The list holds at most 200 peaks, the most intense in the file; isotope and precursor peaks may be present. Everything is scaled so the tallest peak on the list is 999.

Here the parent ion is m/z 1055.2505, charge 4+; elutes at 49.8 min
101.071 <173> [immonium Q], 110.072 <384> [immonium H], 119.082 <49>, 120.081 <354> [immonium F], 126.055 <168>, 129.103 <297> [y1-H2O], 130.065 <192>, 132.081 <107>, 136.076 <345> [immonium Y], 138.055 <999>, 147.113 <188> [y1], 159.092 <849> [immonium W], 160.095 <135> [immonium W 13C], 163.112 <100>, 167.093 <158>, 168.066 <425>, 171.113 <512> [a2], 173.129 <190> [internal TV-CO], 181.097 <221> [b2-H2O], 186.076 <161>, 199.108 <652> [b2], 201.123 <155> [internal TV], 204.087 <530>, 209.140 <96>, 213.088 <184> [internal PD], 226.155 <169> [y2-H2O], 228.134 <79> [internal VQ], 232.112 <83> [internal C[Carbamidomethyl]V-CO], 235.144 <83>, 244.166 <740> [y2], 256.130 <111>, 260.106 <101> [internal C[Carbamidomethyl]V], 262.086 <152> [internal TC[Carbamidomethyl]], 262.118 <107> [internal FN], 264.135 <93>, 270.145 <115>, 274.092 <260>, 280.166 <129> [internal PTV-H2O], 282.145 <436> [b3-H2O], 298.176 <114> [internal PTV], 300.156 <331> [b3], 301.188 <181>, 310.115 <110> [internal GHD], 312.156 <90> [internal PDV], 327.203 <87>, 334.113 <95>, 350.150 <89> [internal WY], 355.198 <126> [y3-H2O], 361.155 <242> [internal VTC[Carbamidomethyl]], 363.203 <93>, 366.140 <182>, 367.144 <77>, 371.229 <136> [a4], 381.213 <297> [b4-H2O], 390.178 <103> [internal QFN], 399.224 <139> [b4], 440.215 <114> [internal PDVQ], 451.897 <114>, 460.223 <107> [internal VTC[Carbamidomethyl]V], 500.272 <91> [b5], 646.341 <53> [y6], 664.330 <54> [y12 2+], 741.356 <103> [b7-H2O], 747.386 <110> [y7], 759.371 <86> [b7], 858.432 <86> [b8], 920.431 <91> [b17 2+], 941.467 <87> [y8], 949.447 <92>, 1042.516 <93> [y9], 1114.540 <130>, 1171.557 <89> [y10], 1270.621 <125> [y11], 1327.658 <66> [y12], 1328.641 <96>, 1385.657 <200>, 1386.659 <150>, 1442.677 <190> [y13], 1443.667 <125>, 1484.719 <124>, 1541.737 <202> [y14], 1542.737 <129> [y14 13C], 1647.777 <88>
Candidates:
* TPTVTC[Carbamidomethyl]VVVDVGHDFPDVQFNWYVDGVETH[Carbamidomethyl]TATTEPK (fairly confident)
Mods: carbamidomethylation on C6 and carbamidomethylation on H30 | Formula: C188H277N47O62S | Theoretical neutral mass: 4216.9688 Da | Error: +1.0 ppm | Share of listed intensity explained: 65% | Bond coverage: 18 of 36 | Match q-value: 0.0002 | Observed mass: 4216.973 Da | Order taken from the database: T1-P2, C6-V7, V9-D17, V18-Y23, A32-E35

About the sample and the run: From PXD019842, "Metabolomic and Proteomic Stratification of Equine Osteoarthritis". The biological material was derived from Equus caballus. Conditions of this sample: material: synovial fluid; extract: native (no depletion). Digested with trypsin. The experiment used Q Exactive as its mass spectrometer.